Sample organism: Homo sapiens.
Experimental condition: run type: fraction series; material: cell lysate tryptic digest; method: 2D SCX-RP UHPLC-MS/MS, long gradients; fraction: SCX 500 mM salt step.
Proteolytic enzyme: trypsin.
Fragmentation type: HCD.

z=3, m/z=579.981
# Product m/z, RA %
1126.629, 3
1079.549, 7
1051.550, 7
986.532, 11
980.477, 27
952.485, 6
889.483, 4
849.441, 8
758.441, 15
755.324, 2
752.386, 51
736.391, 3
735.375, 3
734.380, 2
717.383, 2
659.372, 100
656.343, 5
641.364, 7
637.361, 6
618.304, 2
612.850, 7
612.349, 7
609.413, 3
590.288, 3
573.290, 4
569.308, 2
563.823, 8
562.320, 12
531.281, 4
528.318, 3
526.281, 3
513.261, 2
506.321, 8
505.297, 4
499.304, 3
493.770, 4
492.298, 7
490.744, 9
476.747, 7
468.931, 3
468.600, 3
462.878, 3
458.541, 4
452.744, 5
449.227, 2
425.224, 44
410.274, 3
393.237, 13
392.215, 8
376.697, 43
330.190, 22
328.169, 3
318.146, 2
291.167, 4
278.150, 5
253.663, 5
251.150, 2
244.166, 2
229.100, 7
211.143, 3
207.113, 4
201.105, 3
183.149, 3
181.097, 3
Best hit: RVHLMN[+0.9840]PMVPGLTGSK - 0.99
Modified residues: deamidation on N6
Molecular formula: C75H128N22O21S2
Theoretical neutral mass: 1736.9066 Da
Intensity explained: 77%
Bonds covered: 11 of 15
Protein match: Tyrosine--tRNA ligase, cytoplasmic (YARS1, P54577)
Residues: 207-222
Residues the ladder does not order: R1-H3, G14-K16
Labelled peaks:
  291.167 y3
  392.215 y4
  505.297 y5
  562.320 y6
  659.372 y7
  330.190 y7 2+
  758.441 y8
  889.483 y9
  986.532 y10
  493.770 y10 2+
  393.237 b3
  506.321 b4
  253.663 b4 2+
  637.361 b5
  752.386 b6
  376.697 b6 2+
  849.441 b7
  425.224 b7 2+
  980.477 b8
  490.744 b8 2+
  1079.549 b9
  641.364 y7-H2O
  734.380 b6-H2O
  952.485 a8
  1051.550 a9
  201.105 int(PM-CO)
  229.100 int(PM)
  251.150 int(HL)
  328.169 int(PMV)